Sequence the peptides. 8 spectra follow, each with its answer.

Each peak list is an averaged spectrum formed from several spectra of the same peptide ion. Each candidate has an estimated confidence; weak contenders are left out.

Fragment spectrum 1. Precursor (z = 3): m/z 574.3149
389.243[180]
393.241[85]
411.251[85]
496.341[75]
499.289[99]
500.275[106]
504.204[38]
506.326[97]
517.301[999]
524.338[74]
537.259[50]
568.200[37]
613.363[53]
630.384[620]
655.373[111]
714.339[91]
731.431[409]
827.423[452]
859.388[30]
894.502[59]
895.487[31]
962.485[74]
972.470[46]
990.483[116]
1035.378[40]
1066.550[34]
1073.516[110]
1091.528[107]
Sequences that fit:
  LPISIMGDYTIQTIR, 99%
Peak annotations:
389.243[180] (y3)
393.241[85] (b4-H2O)
411.251[85] (b4)
496.341[75] (a5)
499.289[99] (y4-H2O)
500.275[106] (y4-NH3)
504.204[38] (?)
506.326[97] (b5-H2O)
517.301[999] (y4)
524.338[74] (b5)
537.259[50] (?)
568.200[37] (?)
613.363[53] (y5-NH3)
630.384[620] (y5)
655.373[111] (b6)
714.339[91] (?)
731.431[409] (y6)
827.423[452] (b8)
859.388[30] (?)
894.502[59] (y7)
895.487[31] (?)
962.485[74] (a9)
972.470[46] (b9-H2O)
990.483[116] (b9)
1035.378[40] (?)
1066.550[34] (y9)
1073.516[110] (b10-H2O)
1091.528[107] (b10)

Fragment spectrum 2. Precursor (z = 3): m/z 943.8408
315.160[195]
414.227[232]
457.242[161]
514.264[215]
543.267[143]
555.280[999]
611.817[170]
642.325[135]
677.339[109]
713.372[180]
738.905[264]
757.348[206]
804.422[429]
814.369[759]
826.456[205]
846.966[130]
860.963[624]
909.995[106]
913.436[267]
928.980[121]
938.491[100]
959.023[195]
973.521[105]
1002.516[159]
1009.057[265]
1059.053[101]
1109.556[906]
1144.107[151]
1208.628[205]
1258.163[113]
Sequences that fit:
  NSLVEGLLFGHPLVMLPVVGDQGPNAR, 99%
Peak annotations:
315.160[195] (b3)
414.227[232] (b4)
457.242[161] (y4)
514.264[215] (y5)
543.267[143] (b5)
555.280[999] (y11^2+)
611.817[170] (y12^2+)
642.325[135] (y6)
677.339[109] (y13^2+)
713.372[180] (b7)
738.905[264] (b14^2+)
757.348[206] (y7)
804.422[429] (b15^2+)
814.369[759] (y8)
826.456[205] (b8)
846.966[130] (?)
860.963[624] (b16^2+)
909.995[106] (?)
913.436[267] (y9)
928.980[121] (y18^2+)
938.491[100] (?)
959.023[195] (b18^2+)
973.521[105] (b9)
1002.516[159] (y19^2+)
1009.057[265] (?)
1059.053[101] (y20^2+)
1109.556[906] (y11)
1144.107[151] (y22^2+)
1208.628[205] (y23^2+)
1258.163[113] (y24^2+)

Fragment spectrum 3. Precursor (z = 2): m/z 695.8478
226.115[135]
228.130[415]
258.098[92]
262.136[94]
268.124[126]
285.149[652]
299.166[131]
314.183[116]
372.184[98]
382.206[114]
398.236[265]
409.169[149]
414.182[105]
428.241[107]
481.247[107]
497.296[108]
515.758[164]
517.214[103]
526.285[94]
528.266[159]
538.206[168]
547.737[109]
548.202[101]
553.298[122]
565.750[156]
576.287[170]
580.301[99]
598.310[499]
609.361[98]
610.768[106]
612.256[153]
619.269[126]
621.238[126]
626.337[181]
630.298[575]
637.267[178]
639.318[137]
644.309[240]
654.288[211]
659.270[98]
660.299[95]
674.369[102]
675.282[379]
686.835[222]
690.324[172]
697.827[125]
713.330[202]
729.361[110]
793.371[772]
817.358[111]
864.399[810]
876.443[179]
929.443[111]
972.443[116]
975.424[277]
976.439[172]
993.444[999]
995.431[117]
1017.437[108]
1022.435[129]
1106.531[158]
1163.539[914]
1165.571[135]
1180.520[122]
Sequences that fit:
  NLGLEAVGVEM[+15.9949]DK, 99%
Peak annotations:
226.115[135] (?)
228.130[415] (b2)
258.098[92] (?)
262.136[94] (y2)
268.124[126] (b3-NH3)
285.149[652] (b3)
299.166[131] (?)
314.183[116] (?)
372.184[98] (?)
382.206[114] (?)
398.236[265] (b4)
409.169[149] (y3)
414.182[105] (?)
428.241[107] (?)
481.247[107] (?)
497.296[108] (?)
515.758[164] (?)
517.214[103] (?)
526.285[94] (?)
528.266[159] (?)
538.206[168] (y4)
547.737[109] (?)
548.202[101] (?)
553.298[122] (?)
565.750[156] (?)
576.287[170] (?)
580.301[99] (b6-H2O)
598.310[499] (b6)
609.361[98] (?)
610.768[106] (?)
612.256[153] (?)
619.269[126] (y5-H2O)
621.238[126] (?)
626.337[181] (?)
630.298[575] (y12-NH3^2+)
637.267[178] (y5)
639.318[137] (?)
644.309[240] (?)
654.288[211] (?)
659.270[98] (?)
660.299[95] (?)
674.369[102] (?)
675.282[379] (?)
686.835[222] (p-H2O^2+)
690.324[172] (?)
697.827[125] (?)
713.330[202] (?)
729.361[110] (y7-CH4SO)
793.371[772] (y7)
817.358[111] (?)
864.399[810] (y8)
876.443[179] (?)
929.443[111] (y9-CH4SO)
972.443[116] (?)
975.424[277] (y9-H2O)
976.439[172] (y9-H2O isotope)
993.444[999] (y9)
995.431[117] (?)
1017.437[108] (?)
1022.435[129] (?)
1106.531[158] (y10)
1163.539[914] (y11)
1165.571[135] (?)
1180.520[122] (?)

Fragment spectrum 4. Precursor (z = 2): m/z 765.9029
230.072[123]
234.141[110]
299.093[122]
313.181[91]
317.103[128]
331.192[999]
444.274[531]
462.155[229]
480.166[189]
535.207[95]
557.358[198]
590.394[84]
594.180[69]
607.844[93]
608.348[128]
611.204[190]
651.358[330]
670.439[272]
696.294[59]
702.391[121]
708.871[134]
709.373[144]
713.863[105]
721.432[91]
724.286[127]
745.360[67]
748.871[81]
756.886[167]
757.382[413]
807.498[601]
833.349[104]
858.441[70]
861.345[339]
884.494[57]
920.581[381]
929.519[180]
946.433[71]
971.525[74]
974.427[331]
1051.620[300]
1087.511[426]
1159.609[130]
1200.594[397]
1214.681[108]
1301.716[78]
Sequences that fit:
  NDSYMLHLILPSK, 99%
Peak annotations:
230.072[123] (b2)
234.141[110] (y2)
299.093[122] (b3-H2O)
313.181[91] (y3-H2O)
317.103[128] (b3)
331.192[999] (y3)
444.274[531] (y4)
462.155[229] (b4-H2O)
480.166[189] (b4)
535.207[95] (?)
557.358[198] (y5)
590.394[84] (?)
594.180[69] (b5-NH3)
607.844[93] (y10^2+)
608.348[128] (y10^2+ isotope)
611.204[190] (b5)
651.358[330] (y11^2+)
670.439[272] (y6)
696.294[59] (a6)
702.391[121] (?)
708.871[134] (y12^2+)
709.373[144] (y12^2+ isotope)
713.863[105] (?)
721.432[91] (?)
724.286[127] (b6)
745.360[67] (?)
748.871[81] (?)
756.886[167] (p-H2O^2+)
757.382[413] (p-NH3^2+)
807.498[601] (y7)
833.349[104] (a7)
858.441[70] (?)
861.345[339] (b7)
884.494[57] (?)
920.581[381] (y8)
929.519[180] (?)
946.433[71] (a8)
971.525[74] (?)
974.427[331] (b8)
1051.620[300] (y9)
1087.511[426] (b9)
1159.609[130] (?)
1200.594[397] (b10)
1214.681[108] (y10)
1301.716[78] (y11)

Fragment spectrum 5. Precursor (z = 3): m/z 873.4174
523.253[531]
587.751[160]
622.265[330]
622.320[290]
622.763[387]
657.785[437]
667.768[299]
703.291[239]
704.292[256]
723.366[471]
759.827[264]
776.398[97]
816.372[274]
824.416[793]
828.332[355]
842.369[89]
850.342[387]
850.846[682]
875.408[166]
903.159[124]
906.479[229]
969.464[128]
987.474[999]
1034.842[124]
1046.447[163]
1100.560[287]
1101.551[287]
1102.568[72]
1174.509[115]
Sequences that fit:
  LPENVEC[+57.0215]GFQC[+57.0215]ALLYTTVYGQR, 90%
Peak annotations:
523.253[531] (y4)
587.751[160] (?)
622.265[330] (?)
622.320[290] (y5)
622.763[387] (?)
657.785[437] (?)
667.768[299] (?)
703.291[239] (?)
704.292[256] (?)
723.366[471] (y6)
759.827[264] (?)
776.398[97] (?)
816.372[274] (?)
824.416[793] (y7)
828.332[355] (?)
842.369[89] (b7)
850.342[387] (?)
850.846[682] (?)
875.408[166] (?)
903.159[124] (?)
906.479[229] (?)
969.464[128] (y8-H2O)
987.474[999] (y8)
1034.842[124] (?)
1046.447[163] (b9)
1100.560[287] (y9)
1101.551[287] (y9 isotope)
1102.568[72] (y9 2nd isotope)
1174.509[115] (b10)

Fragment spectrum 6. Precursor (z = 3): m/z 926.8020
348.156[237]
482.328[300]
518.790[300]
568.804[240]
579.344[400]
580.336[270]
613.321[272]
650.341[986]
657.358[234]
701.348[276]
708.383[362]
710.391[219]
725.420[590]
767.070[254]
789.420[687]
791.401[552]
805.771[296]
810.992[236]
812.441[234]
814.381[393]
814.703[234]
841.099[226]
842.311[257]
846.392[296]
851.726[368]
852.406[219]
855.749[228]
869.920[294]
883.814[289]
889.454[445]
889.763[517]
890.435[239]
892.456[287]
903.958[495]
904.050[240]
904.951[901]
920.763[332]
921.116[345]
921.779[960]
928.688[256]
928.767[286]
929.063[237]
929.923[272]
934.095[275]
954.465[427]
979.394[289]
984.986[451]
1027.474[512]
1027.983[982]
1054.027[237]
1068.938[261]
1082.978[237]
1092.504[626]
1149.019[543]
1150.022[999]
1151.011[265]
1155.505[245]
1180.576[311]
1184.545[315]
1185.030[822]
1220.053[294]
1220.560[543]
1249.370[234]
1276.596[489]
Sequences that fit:
  LLIAANESC[+57.0215]PQPQTSEHLAAVEIMR, 90%
Peak annotations:
348.156[237] (?)
482.328[300] (b5)
518.790[300] (?)
568.804[240] (?)
579.344[400] (b6-NH3)
580.336[270] (?)
613.321[272] (?)
650.341[986] (?)
657.358[234] (?)
701.348[276] (y6-NH3)
708.383[362] (b7-NH3)
710.391[219] (?)
725.420[590] (b7)
767.070[254] (?)
789.420[687] (y7)
791.401[552] (y14^2+)
805.771[296] (?)
810.992[236] (?)
812.441[234] (b8)
814.381[393] (?)
814.703[234] (?)
841.099[226] (?)
842.311[257] (?)
846.392[296] (?)
851.726[368] (?)
852.406[219] (?)
855.749[228] (?)
869.920[294] (?)
883.814[289] (?)
889.454[445] (?)
889.763[517] (?)
890.435[239] (?)
892.456[287] (?)
903.958[495] (y16^2+)
904.050[240] (?)
904.951[901] (?)
920.763[332] (?)
921.116[345] (p-NH3^3+)
921.779[960] (?)
928.688[256] (?)
928.767[286] (?)
929.063[237] (?)
929.923[272] (b17-H2O^2+)
934.095[275] (?)
954.465[427] (b9-H2O)
979.394[289] (?)
984.986[451] (?)
1027.474[512] (y18^2+)
1027.983[982] (y18^2+ isotope)
1054.027[237] (?)
1068.938[261] (?)
1082.978[237] (y19-H2O^2+)
1092.504[626] (?)
1149.019[543] (y20^2+)
1150.022[999] (?)
1151.011[265] (?)
1155.505[245] (?)
1180.576[311] (b22^2+)
1184.545[315] (y21^2+)
1185.030[822] (y21^2+ isotope)
1220.053[294] (y22^2+)
1220.560[543] (y22^2+ isotope)
1249.370[234] (?)
1276.596[489] (y23^2+)

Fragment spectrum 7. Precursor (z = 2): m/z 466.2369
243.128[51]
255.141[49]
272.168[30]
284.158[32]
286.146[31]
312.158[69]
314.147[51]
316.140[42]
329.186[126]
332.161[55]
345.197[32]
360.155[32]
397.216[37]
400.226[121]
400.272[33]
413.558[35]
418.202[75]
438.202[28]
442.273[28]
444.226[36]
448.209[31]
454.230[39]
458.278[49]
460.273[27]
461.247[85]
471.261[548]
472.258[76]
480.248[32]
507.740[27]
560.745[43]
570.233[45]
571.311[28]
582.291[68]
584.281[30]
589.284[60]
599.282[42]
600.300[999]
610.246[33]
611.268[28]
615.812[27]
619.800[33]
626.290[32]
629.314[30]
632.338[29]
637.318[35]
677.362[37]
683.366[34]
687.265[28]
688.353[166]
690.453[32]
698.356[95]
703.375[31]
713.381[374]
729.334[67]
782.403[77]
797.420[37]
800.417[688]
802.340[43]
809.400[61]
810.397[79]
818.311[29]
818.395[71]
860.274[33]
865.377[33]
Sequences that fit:
  MSIEAAGPR, 99%
Peak annotations:
243.128[51] (internal-IE)
255.141[49] (y2-NH3)
272.168[30] (y2)
284.158[32] (?)
286.146[31] (?)
312.158[69] (y3-NH3)
314.147[51] (b3-H2O)
316.140[42] (?)
329.186[126] (y3)
332.161[55] (b3)
345.197[32] (?)
360.155[32] (?)
397.216[37] (?)
400.226[121] (y4)
400.272[33] (?)
413.558[35] (?)
418.202[75] (?)
438.202[28] (?)
442.273[28] (?)
444.226[36] (?)
448.209[31] (?)
454.230[39] (y5-NH3)
458.278[49] (?)
460.273[27] (?)
461.247[85] (?)
471.261[548] (y5)
472.258[76] (y5 isotope)
480.248[32] (?)
507.740[27] (?)
560.745[43] (?)
570.233[45] (?)
571.311[28] (?)
582.291[68] (y6-H2O)
584.281[30] (?)
589.284[60] (?)
599.282[42] (?)
600.300[999] (y6)
610.246[33] (?)
611.268[28] (?)
615.812[27] (?)
619.800[33] (?)
626.290[32] (?)
629.314[30] (?)
632.338[29] (?)
637.318[35] (?)
677.362[37] (?)
683.366[34] (?)
687.265[28] (?)
688.353[166] (?)
690.453[32] (?)
698.356[95] (?)
703.375[31] (?)
713.381[374] (y7)
729.334[67] (?)
782.403[77] (y8-H2O)
797.420[37] (?)
800.417[688] (y8)
802.340[43] (?)
809.400[61] (?)
810.397[79] (?)
818.311[29] (?)
818.395[71] (?)
860.274[33] (?)
865.377[33] (?)

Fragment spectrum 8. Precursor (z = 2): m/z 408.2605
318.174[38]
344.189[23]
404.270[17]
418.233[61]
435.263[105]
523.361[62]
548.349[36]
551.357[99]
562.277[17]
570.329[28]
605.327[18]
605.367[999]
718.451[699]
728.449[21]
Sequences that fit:
  PIGLFIR, 99%
Peak annotations:
318.174[38] (?)
344.189[23] (?)
404.270[17] (?)
418.233[61] (y3-NH3)
435.263[105] (y3)
523.361[62] (?)
548.349[36] (y4)
551.357[99] (?)
562.277[17] (?)
570.329[28] (?)
605.327[18] (?)
605.367[999] (y5)
718.451[699] (y6)
728.449[21] (?)

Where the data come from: The origin of the sample is Zea mays. MS2 fragmentation method: CID.